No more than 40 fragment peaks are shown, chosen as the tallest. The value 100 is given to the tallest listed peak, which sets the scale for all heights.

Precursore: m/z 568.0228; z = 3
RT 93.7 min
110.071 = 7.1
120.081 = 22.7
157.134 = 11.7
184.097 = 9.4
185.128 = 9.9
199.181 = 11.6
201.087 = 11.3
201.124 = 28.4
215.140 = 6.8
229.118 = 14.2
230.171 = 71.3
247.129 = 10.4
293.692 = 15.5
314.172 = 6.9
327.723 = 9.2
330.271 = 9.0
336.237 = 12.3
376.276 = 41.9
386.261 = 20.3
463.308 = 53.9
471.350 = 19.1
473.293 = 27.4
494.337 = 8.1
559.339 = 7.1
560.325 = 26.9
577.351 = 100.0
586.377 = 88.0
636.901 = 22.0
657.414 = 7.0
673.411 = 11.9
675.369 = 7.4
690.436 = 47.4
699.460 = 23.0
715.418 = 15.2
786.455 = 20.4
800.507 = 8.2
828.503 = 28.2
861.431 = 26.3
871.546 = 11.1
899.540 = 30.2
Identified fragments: [(376.276, "y1"), (463.308, "y2"), (577.351, "y3"), (690.436, "y4"), (471.350, "b2"), (586.377, "b3"), (293.692, "b3++"), (699.460, "b4"), (828.503, "b5"), (899.540, "b6"), (559.339, "y3-H2O"), (560.325, "y3-NH3"), (673.411, "y4-NH3"), (800.507, "a5"), (871.546, "a6"), (157.134, "AL-CO internal"), (185.128, "AL internal"), (201.087, "EA internal"), (201.124, "DL-CO internal"), (229.118, "DL internal"), (314.172, "LEA internal"), (473.293, "K(+229.16)D internal"), (715.418, "K(+229.16)DLE internal"), (230.171, "cleaved tag")]
Candidate sequences:
1. LK(+229.16)DLEALLNSK(+229.16) (99%)
Chemical formula: C71[13C]8H138N16[15N]2O22; Mass error: +1.4 ppm; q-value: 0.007; Protein match: Prelamin-A/C (LMNA, P02545); Residues: 134-144; Organism: Homo sapiens; Measured neutral mass: 1701.047 Da

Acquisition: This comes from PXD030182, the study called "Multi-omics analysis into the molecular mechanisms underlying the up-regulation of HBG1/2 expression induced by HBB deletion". Species sampled: Homo sapiens. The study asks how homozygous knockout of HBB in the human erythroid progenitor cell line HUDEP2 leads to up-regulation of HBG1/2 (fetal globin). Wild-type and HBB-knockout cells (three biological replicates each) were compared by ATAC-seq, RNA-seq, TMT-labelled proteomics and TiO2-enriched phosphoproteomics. Sample conditions: strain: HUDEP2; material: cells; mixed conditions: wild type and HBB knockout. Digestion of the proteins employed trypsin. Instrument = LTQ Orbitrap; fragmentation = HCD.